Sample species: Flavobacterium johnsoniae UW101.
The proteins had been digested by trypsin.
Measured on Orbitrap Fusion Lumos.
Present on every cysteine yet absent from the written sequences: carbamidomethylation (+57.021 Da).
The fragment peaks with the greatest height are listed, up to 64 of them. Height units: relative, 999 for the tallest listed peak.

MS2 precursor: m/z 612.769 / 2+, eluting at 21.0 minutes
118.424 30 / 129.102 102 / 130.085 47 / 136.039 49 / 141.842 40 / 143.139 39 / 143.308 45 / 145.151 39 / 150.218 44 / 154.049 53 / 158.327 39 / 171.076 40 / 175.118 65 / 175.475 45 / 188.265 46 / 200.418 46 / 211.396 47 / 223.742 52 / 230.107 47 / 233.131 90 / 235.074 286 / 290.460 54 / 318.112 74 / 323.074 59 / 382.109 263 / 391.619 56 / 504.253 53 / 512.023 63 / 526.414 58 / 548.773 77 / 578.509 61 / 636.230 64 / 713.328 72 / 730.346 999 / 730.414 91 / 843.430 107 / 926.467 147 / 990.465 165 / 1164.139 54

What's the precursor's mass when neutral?
1223.523 Da, found by subtracting 1.00728 from the m/z and multiplying the difference by 2.

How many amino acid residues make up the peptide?
Residue count: 10.

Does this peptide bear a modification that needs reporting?
Yes, namely oxidation on M2 and oxidation on M3.

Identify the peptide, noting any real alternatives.
1. SM(+15.99)M(+15.99)LPENSQR (0.99)

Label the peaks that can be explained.
171.076 → b2-CH4SO
175.118 → y1
235.074 → b2
318.112 → b3-CH4SO
382.109 → b3
504.253 → y4
730.346 → y6
843.430 → y7
926.467 → y8-CH4SO
990.465 → y8

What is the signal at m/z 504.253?
At m/z 504.253: y4, corresponding to the last 4 residues (NSQR), charge 1+.

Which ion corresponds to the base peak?
The peak at m/z 730.346 is y6: the last 6 residues (PENSQR), charge 1+.

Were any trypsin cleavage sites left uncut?
No, none.

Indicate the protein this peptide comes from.
Transmembrane protein (Fjoh_1317, A5FKC1), residues 68 to 77.